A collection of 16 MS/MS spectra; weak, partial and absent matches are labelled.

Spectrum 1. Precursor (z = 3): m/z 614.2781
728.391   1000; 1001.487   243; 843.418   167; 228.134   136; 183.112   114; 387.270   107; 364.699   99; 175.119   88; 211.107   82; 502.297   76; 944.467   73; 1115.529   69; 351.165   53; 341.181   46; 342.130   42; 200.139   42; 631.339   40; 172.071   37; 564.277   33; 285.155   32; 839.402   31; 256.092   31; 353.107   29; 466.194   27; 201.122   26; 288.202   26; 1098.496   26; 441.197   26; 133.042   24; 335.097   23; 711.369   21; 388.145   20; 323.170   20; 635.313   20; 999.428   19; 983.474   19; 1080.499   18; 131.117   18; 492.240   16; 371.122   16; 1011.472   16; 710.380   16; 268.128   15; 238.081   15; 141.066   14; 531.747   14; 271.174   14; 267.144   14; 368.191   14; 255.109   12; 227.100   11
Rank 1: none found

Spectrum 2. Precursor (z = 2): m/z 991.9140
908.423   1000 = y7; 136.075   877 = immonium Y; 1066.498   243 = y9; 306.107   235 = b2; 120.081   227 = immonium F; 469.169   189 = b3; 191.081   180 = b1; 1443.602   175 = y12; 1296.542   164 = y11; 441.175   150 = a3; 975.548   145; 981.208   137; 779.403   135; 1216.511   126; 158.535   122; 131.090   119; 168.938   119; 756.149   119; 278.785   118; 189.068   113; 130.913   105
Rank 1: (+43.01)-FDYAFDDSAPNEMVYR
How sure: toss-up
Close rivals: n/a

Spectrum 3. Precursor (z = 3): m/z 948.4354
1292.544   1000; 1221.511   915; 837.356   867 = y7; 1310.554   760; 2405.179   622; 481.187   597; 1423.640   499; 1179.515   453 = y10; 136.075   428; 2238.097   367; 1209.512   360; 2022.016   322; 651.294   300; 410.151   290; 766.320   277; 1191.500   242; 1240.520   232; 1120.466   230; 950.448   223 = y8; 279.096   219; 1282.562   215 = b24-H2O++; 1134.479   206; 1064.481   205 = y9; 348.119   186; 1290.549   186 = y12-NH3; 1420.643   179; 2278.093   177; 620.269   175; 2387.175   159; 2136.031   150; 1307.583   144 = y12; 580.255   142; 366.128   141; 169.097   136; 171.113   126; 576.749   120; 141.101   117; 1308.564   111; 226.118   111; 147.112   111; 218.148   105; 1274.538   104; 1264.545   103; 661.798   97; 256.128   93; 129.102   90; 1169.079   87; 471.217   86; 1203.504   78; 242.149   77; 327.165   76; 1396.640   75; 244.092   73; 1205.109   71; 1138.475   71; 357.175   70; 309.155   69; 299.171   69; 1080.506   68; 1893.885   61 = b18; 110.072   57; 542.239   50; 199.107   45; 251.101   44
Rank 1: PPEDRTQDVLAQDAAGDNLEMM(+15.99)APSR
How sure: toss-up
Close rivals: PPEDRTQDVLAQDAAGDNLEM(+15.99)MAPSR, long shot
Positional isomers that this scan does not fully resolve.

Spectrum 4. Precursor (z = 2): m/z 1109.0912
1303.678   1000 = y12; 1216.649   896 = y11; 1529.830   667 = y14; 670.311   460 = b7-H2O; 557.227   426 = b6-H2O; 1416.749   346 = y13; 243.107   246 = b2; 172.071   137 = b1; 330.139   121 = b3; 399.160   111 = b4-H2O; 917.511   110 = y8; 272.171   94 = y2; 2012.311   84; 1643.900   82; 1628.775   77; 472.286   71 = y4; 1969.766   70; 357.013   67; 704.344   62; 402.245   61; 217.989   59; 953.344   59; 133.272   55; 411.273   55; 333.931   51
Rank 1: (+43.01)-QASSGTIILSPAMQAFVSLPR
How sure: very likely
Close rivals: n/a
Monoisotopic mass: 2216.1623 Da; Intensity explained: 86%

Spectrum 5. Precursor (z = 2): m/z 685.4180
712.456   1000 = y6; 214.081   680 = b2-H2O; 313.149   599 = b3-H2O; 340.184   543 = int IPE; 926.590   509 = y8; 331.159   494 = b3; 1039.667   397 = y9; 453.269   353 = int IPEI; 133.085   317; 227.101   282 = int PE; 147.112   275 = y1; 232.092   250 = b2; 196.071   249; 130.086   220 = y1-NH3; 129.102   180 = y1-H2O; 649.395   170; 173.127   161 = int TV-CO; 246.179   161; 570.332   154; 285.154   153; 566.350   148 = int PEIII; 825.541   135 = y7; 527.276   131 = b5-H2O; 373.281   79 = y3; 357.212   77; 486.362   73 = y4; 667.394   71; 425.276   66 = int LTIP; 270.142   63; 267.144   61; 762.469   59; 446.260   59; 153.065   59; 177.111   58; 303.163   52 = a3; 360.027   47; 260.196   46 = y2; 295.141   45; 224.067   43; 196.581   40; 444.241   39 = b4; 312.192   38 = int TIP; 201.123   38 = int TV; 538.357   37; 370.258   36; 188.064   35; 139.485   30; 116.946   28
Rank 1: (+43.01)-STVLTIPEIIIK
How sure: very likely
Close rivals: n/a
Monoisotopic mass: 1368.8228 Da; Intensity explained: 77%

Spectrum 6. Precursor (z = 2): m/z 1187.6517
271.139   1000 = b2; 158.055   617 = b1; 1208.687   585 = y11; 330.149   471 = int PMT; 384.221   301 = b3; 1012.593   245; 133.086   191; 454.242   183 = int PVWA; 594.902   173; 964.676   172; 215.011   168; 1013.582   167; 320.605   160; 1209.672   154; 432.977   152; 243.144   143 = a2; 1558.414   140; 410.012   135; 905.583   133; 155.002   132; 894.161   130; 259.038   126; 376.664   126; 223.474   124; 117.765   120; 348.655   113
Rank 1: (+43.01)-NILPMTPVWAPVPNLNADLKK
How sure: long shot
Close rivals: n/a

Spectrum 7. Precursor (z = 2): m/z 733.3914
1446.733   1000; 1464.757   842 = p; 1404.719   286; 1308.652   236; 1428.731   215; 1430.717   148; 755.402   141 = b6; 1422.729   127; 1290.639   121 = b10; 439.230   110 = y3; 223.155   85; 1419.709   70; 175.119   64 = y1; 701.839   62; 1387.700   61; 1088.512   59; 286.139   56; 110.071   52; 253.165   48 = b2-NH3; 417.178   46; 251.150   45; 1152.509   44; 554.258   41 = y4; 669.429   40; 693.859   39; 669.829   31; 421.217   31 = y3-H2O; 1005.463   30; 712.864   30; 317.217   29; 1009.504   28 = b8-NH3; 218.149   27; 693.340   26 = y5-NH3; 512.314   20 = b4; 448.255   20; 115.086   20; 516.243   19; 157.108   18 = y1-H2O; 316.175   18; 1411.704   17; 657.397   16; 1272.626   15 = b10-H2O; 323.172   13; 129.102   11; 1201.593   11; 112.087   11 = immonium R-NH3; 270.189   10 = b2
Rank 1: IRLEQDRDYTR as its M+1 isotope
How sure: very likely
Close rivals: n/a
Monoisotopic mass: 1463.7481 Da; Intensity explained: 34%

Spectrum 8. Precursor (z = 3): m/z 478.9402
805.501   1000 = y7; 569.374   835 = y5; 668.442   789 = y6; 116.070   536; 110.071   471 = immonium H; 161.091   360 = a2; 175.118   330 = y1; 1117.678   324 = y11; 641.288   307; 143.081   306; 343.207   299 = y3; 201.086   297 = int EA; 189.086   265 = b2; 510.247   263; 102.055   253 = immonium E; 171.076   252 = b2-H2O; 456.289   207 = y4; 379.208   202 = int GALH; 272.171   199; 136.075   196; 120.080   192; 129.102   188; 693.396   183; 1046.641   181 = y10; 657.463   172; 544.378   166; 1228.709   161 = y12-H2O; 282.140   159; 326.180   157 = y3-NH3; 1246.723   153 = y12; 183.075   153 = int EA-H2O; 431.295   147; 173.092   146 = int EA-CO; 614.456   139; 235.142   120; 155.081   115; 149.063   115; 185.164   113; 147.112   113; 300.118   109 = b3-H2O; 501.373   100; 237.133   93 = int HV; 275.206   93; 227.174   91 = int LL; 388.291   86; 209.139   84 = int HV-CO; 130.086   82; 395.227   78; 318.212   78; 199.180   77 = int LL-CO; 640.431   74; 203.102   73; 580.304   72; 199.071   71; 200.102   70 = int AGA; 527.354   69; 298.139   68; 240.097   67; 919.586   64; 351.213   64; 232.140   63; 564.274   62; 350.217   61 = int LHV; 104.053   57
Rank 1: STEAGALHVLLPAR
How sure: near certain
Close rivals: n/a
Monoisotopic mass: 1433.7991 Da; Intensity explained: 59%

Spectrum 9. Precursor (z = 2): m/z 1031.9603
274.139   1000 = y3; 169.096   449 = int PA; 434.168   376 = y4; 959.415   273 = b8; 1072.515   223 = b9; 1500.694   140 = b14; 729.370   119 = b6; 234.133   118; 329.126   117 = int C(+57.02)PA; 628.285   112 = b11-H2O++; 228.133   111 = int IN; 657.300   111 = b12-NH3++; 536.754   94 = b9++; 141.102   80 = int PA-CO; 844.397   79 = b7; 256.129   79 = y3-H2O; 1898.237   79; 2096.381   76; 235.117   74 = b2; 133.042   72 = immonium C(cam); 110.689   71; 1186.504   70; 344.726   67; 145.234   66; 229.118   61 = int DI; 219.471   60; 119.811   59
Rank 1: HPH(+15.99)DIIDDINSGAVEC(+57.02)PAS
How sure: long shot
Close rivals: H(+15.99)PHDIIDDINSGAVEC(+57.02)PAS, long shot
Positional isomers that this scan does not fully resolve.

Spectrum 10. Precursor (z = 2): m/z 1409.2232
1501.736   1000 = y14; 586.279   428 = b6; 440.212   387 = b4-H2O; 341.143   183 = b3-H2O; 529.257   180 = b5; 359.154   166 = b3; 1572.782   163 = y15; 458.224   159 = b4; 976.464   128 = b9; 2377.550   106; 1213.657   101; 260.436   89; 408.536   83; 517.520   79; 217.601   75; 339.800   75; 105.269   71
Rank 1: (+43.01)-IDSVAGINYGLVAPPATTAETLDVQMK
How sure: toss-up
Close rivals: n/a

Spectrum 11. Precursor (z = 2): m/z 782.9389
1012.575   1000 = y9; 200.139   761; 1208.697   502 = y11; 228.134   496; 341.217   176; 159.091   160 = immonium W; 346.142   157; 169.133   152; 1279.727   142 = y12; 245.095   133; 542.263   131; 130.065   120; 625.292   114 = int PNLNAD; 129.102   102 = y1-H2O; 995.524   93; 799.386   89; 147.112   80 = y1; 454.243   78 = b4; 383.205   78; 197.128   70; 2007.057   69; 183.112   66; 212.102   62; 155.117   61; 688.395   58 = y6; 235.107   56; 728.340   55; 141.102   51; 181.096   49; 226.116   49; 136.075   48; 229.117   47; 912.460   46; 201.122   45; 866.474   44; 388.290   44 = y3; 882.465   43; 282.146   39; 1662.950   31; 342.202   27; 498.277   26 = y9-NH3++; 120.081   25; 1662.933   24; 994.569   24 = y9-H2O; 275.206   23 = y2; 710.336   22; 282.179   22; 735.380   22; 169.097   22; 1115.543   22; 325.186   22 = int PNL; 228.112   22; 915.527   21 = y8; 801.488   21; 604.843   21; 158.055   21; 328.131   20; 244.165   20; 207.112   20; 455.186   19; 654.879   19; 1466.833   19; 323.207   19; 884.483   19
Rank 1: VWAPVPNLNADLKK
How sure: very likely
Close rivals: n/a
Monoisotopic mass: 1563.8773 Da; Intensity explained: 39%

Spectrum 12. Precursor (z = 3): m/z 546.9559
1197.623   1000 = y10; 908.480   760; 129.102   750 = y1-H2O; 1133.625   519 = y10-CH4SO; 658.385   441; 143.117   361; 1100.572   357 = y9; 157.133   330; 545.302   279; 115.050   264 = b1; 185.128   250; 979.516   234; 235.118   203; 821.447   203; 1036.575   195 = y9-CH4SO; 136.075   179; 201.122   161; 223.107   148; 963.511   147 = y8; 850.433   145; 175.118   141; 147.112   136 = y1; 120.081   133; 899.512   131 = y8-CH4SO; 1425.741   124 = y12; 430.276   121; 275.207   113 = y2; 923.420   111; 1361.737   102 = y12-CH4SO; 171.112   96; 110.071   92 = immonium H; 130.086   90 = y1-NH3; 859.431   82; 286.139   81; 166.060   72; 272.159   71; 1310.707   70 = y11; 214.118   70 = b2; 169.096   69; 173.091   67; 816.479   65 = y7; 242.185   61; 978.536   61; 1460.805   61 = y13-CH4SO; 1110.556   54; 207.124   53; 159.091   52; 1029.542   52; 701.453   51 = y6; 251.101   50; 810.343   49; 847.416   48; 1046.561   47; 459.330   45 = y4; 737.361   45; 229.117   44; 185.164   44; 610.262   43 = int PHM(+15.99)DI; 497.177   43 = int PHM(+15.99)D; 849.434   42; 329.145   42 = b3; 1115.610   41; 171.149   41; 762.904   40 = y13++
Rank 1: (+43.01)-AVDIPHM(+15.99)DIEALKK
How sure: very likely
Close rivals: n/a
Monoisotopic mass: 1637.8447 Da; Intensity explained: 45%

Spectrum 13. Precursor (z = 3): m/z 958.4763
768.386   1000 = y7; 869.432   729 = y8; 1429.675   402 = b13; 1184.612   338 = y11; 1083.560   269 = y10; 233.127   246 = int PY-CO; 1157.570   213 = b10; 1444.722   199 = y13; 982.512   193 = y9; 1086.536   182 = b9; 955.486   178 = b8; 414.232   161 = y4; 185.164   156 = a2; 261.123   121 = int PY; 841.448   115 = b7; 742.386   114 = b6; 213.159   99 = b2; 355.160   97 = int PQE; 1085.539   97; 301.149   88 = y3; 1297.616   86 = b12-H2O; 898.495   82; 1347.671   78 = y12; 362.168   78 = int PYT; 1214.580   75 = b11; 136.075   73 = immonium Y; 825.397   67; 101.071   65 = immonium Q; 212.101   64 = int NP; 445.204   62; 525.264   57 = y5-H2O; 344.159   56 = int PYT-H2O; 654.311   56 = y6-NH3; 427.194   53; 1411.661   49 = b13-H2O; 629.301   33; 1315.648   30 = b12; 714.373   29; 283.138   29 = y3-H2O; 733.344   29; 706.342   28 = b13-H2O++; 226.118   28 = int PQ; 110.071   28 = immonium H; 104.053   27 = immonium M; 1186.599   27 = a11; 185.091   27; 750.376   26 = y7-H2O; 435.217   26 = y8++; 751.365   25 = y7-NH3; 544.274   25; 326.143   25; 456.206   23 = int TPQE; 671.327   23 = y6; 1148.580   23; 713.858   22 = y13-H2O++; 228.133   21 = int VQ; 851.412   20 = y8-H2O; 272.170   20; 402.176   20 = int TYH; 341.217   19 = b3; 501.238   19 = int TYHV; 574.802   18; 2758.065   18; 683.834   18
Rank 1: IVQTYHVNMAGTNPYTTITPQEIN(-17.03)GK
How sure: likely
Close rivals: n/a

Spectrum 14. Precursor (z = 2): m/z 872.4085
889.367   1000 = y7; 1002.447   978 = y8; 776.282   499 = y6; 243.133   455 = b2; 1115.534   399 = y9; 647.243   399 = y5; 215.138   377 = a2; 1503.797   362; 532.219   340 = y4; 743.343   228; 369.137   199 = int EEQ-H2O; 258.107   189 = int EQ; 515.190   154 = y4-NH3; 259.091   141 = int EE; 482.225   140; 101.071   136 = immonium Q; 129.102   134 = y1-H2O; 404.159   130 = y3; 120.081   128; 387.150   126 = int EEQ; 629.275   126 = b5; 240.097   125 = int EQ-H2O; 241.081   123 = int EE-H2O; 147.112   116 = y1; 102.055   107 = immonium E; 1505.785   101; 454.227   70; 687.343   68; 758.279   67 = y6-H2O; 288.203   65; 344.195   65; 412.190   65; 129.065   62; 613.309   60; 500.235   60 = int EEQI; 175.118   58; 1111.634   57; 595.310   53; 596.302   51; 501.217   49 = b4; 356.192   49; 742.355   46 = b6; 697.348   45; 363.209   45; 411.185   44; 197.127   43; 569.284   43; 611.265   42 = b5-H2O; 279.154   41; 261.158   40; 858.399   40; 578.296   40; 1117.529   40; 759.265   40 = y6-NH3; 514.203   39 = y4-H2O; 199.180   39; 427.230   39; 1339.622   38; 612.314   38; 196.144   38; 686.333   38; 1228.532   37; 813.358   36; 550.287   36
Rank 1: LEEEQIILEDQN(-17.03)C(+57.02)K
How sure: likely
Close rivals: n/a

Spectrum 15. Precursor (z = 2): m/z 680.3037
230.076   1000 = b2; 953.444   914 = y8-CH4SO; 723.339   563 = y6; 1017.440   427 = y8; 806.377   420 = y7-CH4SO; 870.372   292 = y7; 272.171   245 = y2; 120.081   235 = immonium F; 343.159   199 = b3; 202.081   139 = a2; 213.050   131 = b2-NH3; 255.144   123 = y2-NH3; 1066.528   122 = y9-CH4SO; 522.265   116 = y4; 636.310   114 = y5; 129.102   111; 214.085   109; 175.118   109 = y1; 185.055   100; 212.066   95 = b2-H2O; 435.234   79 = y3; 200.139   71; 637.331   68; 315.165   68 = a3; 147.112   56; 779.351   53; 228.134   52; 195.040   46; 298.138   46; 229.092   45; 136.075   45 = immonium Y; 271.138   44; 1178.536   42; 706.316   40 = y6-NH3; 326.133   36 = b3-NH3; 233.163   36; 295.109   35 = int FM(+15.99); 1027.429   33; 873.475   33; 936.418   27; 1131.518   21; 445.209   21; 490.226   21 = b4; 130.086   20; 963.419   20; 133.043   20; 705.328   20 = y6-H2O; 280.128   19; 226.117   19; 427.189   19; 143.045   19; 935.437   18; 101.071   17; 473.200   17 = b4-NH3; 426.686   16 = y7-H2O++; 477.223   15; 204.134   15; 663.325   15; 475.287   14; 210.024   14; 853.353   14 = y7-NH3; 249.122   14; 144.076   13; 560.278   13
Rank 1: NN(+0.98)IFM(+15.99)SNSYPR
How sure: toss-up
Close rivals: N(+0.98)NIFM(+15.99)SNSYPR, toss-up
Positional isomers that this scan does not fully resolve.

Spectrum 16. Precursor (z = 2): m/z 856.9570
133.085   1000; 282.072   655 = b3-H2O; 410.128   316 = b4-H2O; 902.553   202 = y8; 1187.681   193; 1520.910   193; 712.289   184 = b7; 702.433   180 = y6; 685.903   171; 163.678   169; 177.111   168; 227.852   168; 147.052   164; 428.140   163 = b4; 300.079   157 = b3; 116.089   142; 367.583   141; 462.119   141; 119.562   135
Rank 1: DN(-17.03)SQVNAVTVLTLLDK
How sure: toss-up
Close rivals: n/a

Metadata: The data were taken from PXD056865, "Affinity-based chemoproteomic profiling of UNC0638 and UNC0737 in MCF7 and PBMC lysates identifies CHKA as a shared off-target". The material is from Homo sapiens. Affinity-based chemoproteomics was used to find protein targets of the G9a/GLP inhibitor UNC0638 and its inactive control UNC0737. A biotinylated UNC0638 analogue on streptavidin beads enriched binders from MCF7 or PBMC lysates pre-incubated with DMSO, UNC0638 or UNC0737 as competitors. Cleaved with trypsin. The mass spectrometer was Q Exactive. Where isotope peaks gave a fragment's charge, it was converted to its singly charged m/z.